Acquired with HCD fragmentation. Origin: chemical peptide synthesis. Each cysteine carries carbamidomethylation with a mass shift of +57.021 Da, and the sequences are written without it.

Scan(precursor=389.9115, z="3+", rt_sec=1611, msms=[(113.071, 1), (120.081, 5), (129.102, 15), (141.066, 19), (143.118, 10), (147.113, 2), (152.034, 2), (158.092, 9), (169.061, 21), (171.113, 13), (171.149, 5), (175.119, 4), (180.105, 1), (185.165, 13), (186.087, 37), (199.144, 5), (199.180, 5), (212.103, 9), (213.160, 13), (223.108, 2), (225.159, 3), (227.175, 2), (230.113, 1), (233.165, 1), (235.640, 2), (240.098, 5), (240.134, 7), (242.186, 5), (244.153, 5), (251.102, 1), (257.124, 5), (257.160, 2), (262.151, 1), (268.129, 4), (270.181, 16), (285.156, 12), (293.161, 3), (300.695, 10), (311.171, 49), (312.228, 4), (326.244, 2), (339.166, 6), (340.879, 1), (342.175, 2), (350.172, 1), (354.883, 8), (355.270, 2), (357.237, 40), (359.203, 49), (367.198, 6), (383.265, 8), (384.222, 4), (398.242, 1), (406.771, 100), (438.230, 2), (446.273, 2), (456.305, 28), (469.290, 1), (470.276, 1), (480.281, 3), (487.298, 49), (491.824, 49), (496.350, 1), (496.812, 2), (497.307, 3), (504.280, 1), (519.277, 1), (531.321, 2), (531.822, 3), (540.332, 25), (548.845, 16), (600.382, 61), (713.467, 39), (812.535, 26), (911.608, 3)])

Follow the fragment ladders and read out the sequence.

Precursor record: m/z 389.9115 | charge 3+ | neutral mass 1166.713 Da.

y ladder from the C-terminus, baseline water + proton = 19.018:
y1 175.119: +156.101 = R
y2 262.151: +87.032 = S
y3 359.203: +97.052 = P
y4 487.298: +128.095 = K
y5 600.382: +113.084 = L/I
y6 713.467: +113.085 = L/I
y7 812.535: +99.068 = V
y8 911.608: +99.073 = V
Last y -> MH+ (whole peptide): 256.11 = perhaps Q + Q

b ladder from the N-terminus, baseline proton = 1.007:
b2 186.087: +185.080 = possibly A + N, or G + Q (order not shown)
b3 257.124: +71.037 = A

Sequence with mass gaps: <185.080>AVVLLKPSR. Each L may be isoleucine.

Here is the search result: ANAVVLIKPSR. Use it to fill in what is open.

- AN: calculated 185.080, observed 185.080
The whole peptide comes to 1166.714 Da, against 1166.713 measured.

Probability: 99%
Explained peaks:
* 143.118 = internal-AV-CO
* 158.092 = a2+
* 169.061 = b2-NH3+
* 171.113 = internal-AV
* 171.149 = internal-VV-CO
* 175.119 = y1+
* 180.105 = y3++
* 185.165 = internal-VL-CO
* 186.087 = b2+
* 199.144 = internal-VV
* 199.180 = internal-LI-CO
* 213.160 = internal-VL
* 227.175 = internal-LI
* 235.640 = y4-NH3++
* 240.098 = b3-NH3+
* 242.186 = internal-IK
* 244.153 = y4++
* 257.124 = b3+
* 262.151 = y2+
* 270.181 = internal-AVV
* 285.156 = internal-NAV
* 300.695 = y5++
* 312.228 = internal-VVL
* 326.244 = internal-VLI
* 339.166 = b4-NH3+
* 342.175 = y3-NH3+
* 355.270 = internal-LIK
* 357.237 = y6++
* 359.203 = y3+
* 383.265 = internal-AVVL
* 384.222 = internal-NAVV
* 406.771 = y7++
* 438.230 = b5-NH3+
* 456.305 = y8++
* 469.290 = y4-H2O+
* 470.276 = y4-NH3+
* 487.298 = y4+
* 491.824 = y9++
* 497.307 = b10++
* 540.332 = y10-NH3++
* 548.845 = y10++
* 600.382 = y5+
* 713.467 = y6+
* 812.535 = y7+
* 911.608 = y8+